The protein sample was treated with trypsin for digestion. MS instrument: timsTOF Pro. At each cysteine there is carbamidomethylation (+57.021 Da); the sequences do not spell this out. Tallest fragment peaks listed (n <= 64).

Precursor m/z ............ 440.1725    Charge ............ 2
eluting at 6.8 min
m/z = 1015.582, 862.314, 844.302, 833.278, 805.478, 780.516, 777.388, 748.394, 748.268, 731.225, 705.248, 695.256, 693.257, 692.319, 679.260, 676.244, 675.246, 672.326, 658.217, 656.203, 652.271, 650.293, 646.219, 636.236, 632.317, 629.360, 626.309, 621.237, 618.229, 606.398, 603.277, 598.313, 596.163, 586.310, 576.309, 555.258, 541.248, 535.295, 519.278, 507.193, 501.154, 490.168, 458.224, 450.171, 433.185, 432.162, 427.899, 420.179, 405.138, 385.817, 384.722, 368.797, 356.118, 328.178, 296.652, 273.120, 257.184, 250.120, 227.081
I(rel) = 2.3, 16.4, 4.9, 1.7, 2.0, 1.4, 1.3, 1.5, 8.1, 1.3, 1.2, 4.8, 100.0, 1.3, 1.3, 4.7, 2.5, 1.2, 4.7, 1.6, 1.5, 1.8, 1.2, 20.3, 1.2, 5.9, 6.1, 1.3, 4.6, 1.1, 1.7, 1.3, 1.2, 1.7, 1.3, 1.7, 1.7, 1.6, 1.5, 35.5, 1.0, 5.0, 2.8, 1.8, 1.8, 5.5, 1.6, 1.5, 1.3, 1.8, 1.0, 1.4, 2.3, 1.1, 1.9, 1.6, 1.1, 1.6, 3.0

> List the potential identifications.
1. WGEGCDR 0.99

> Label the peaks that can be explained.
693.257 (y(6)), 507.193 (y(4)), 636.236 (y(5)), 432.162 (y(3)-H2O), 490.168 (y(4)-NH3), 676.244 (y(6)-NH3), 618.229 (y(5)-H2O), 675.246 (y(6)-H2O), 450.171 (y(3)), 273.120 (y(2)-NH3)

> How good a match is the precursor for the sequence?
With a calculated m/z of 440.1743, the error comes to -4.2 ppm.

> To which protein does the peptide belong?
Prothrombin (F2, P00735, Bos taurus), residues 593 to 599.

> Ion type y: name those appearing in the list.
y3, y4, y5 and y6.